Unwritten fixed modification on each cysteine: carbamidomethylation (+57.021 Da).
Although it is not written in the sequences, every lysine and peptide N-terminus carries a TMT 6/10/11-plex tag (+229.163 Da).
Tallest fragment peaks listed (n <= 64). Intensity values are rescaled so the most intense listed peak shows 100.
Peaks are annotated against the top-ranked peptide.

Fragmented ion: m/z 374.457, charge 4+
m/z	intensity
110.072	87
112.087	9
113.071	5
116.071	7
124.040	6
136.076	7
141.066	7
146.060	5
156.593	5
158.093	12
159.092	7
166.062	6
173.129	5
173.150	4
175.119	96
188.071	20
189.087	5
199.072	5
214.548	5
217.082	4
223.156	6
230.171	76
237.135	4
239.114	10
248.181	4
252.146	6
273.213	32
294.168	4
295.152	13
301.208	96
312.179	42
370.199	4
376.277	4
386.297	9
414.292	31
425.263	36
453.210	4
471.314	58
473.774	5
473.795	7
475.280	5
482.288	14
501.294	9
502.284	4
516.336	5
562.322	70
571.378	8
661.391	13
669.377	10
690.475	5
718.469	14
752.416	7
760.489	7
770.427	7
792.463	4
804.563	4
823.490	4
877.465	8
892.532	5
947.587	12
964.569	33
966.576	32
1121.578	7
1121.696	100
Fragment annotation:
mz,ion
110.072,imm. H
112.087,imm. R-NH3
156.593,y2^2
158.093,y1-NH3
175.119,y1
189.087,int(DT-CO)
199.072,int(DT-H2O)
217.082,int(DT)
230.171,tag ion
237.135,int(VH)
273.213,a1
294.168,y2-H2O
295.152,y2-NH3
301.208,b1
312.179,y2
370.199,p-NH3^4
386.297,a2
414.292,b2
425.263,y3
453.210,int(DTVH)
471.314,b3
562.322,y4
661.391,y5
669.377,b5-CH4SO
770.427,b6-CH4SO
877.465,y7
Sequence: ALGM[Oxidation]DTVHIHR (confidence 0.99)
PTMs: oxidation on M4
Calculated mass: 1493.7976 Da
Share of listed intensity explained: 65%
Backbone bonds with an ion: 9 of 10
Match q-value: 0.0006
Protein match: 5-oxoprolinase (OPLAH, O14841)
Species: Homo sapiens
Measured neutral mass: 1493.799 Da
Stretches of unproven order: D5-T6

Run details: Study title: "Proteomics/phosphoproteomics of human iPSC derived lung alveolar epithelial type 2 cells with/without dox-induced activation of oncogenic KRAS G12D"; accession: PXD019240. Species of origin: Homo sapiens. Sample details: strain: iPSC line with NKX2-1 GFP and SFTPC tdTomato reporters; material: iPSC-derived alveolar epithelial type 2 cells; genotype: doxycycline-inducible KRAS G12D in AAVS1; extract: whole proteome; tmt mix: doxycycline vs vehicle. Protein cleavage by trypsin. Mass spectrometer used: Q Exactive HF-X. These are deconvoluted peaks, so an ion of higher charge, the precursor included, can appear at its 1+ m/z.